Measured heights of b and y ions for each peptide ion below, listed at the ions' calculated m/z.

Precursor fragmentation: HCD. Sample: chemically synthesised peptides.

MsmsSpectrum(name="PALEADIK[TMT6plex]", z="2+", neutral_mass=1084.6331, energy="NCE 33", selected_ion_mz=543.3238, mz_values=[169.10,282.18,376.28,411.22,459.28,482.26,489.36,597.29,604.39,675.42,804.47,917.55,988.59], intensity_values=[100,43,85,30,3,11,62,13,57,83,57,37,16], ion=["b2","b3","y1","b4","y6++","b5","y2","b6","y3","y4","y5","y6","y7"])

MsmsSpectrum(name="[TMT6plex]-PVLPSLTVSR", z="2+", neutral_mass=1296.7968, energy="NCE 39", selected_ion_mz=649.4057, mz_values=[175.12,262.15,327.22,361.22,426.29,462.27,539.38,575.35,636.43,662.38,723.46,759.44,836.54,872.52,937.59,971.59,1036.66], intensity_values=[63,12,6,6,100,9,96,4,1,4,24,67,14,21,12,9,3], ion=["y1","y2","b1","y3","b2","y4","b3","y5","b4","y6","b5","y7","b6","y8","b7","y9","b8"])

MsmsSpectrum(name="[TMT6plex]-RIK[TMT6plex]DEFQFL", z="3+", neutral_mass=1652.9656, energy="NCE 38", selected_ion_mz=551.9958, mz_values=[132.10,193.64,279.17,386.27,428.81,486.32,550.85,624.38,688.41,761.94,1247.75], intensity_values=[29,5,40,5,5,100,45,47,79,5,1], ion=["y1","b1++","y2","b1","b3++","b4++","b5++","b6++","b7++","b8++","b6"])